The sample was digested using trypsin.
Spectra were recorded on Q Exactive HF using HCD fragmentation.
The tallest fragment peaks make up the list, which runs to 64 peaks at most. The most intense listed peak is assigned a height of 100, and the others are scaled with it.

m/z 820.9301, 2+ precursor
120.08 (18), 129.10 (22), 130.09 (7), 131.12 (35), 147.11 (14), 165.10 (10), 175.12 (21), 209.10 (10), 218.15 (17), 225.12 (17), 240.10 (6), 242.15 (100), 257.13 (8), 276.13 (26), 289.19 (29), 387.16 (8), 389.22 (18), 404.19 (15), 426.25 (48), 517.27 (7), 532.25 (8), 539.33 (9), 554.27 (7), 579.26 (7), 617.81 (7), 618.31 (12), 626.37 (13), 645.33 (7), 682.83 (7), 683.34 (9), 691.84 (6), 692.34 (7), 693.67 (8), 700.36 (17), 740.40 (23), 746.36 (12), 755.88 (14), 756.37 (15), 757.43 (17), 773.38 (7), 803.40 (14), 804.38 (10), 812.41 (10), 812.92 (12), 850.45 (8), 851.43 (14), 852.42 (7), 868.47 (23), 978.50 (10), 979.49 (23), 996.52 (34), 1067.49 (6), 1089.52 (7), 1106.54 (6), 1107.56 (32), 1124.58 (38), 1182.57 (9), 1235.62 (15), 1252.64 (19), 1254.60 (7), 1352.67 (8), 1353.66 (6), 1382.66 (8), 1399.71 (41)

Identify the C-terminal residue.
Residue: lysine (K).

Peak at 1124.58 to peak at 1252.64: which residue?
gap=128.06; residue=glutamine (Q); residue mass=128.06

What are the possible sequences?
LQFQQQQNSIHAAK (99%)

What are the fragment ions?
120.08 is immonium F | 129.10 is y1-H2O | 130.09 is y1-NH3 | 147.11 is y1 | 209.10 is internal HA | 218.15 is y2 | 225.12 is b2-NH3 | 242.15 is b2 | 257.13 is internal QQ | 276.13 is internal QF | 289.19 is y3 | 389.22 is b3 | 404.19 is internal QFQ | 426.25 is y4 | 517.27 is b4 | 532.25 is internal QFQQ | 539.33 is y5 | 618.31 is y11-NH3++ | 626.37 is y6 | 645.33 is b5 | 691.84 is y12-NH3++ | 692.34 is y12-NH3++ isotope | 700.36 is y12++ | 740.40 is y7 | 755.88 is y13-NH3++ | 756.37 is b6-NH3 | 812.41 is prec-NH3++ | 812.92 is prec-NH3++ isotope | 850.45 is y8-H2O | 851.43 is y8-NH3 | 868.47 is y8 | 979.49 is y9-NH3 | 996.52 is y9 | 1107.56 is y10-NH3 | 1124.58 is y10 | 1235.62 is y11-NH3 | 1252.64 is y11 | 1352.67 is b11 | 1399.71 is y12